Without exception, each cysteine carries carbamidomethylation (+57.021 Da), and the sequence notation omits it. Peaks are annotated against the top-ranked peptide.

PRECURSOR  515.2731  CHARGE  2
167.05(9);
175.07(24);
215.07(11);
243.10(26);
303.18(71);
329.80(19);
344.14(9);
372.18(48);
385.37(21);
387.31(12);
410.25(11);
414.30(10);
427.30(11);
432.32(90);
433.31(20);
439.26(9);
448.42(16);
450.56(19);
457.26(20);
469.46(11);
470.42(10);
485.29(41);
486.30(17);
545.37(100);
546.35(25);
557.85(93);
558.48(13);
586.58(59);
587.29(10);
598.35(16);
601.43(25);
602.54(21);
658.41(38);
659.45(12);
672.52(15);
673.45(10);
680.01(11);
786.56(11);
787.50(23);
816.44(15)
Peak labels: 175.07 y1, 303.18 y2, 432.32 y3, 545.37 y4, 658.41 y5, 329.80 y5^2, 787.50 y6, 243.10 b2, 372.18 b3, 485.29 b4, 598.35 b5, 414.30 y3-H2O, 215.07 a2, 344.14 a3, 457.26 a4, 433.31 y3 13C, 486.30 b4 13C, 546.35 y4 13C, 659.45 y5 13C
Peptide candidates:
  (pyro)-QMELLEKR (very high)
Mods: cyclisation to pyroglutamate on the N-terminus | Elemental formula: C44H76N12O14S | Monoisotopic mass: 1028.5325 Da | Mass error: -0.8 ppm | Share of listed intensity explained: 60% | Cleavages seen: 6 of 7 | Taxon: Trypanosoma cruzi

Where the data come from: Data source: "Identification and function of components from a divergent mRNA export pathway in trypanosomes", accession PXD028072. The sample derives from Trypanosoma cruzi Dm28c. Conditions of this sample: strain: Dm28c; genotype: wild type. For digestion, trypsin was used. Data were collected on LTQ Orbitrap XL ETD. Fragment m/z values are accurate only to about 0.5.